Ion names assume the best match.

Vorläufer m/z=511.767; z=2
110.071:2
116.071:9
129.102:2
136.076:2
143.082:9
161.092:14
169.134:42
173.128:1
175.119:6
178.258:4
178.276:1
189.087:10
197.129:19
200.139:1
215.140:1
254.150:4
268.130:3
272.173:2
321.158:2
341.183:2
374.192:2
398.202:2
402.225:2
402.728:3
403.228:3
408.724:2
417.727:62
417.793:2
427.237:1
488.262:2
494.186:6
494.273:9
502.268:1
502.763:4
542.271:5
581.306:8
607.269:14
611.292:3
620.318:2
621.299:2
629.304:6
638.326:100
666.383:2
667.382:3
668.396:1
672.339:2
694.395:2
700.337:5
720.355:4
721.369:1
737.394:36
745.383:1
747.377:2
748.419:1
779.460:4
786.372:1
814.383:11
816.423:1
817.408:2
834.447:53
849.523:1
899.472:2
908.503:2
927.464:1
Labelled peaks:
  136.08 imm(Y)
  161.09 a2
  169.13 int PV-28
  175.12 y1
  189.09 b2
  197.13 int PV
  254.15 int PVG
  268.13 b3-18
  321.16 y2-17
  341.18 int PVGS
  398.20 int PVGSG
  408.72 y8-18^2+
  417.73 y8^2+
  494.27 y4
  502.76 p-18^2+
  581.31 y5
  620.32 y6-18
  621.30 y6-17
  638.33 y6
  737.39 y7
  834.45 y8
Peptide: STPVGSGVYR
Assignment confidence: near certain
PTMs: none
Chemical formula: C44H71N13O15
Share of listed intensity explained: 74%
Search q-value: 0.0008
Source protein: Splicing factor 1 (SF1, Q15637)
Organism: Homo sapiens
Order not fixed by the main ion series: S1-T2, G7-Y9

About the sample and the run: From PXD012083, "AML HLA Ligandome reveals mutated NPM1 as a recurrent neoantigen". The sample was sourced from Homo sapiens. Experimental condition: clinical group: acute myeloid leukemia; extract: HLA-bound peptides (immunoprecipitation). Digestion enzyme: none used. Fragmentation was carried out by HCD.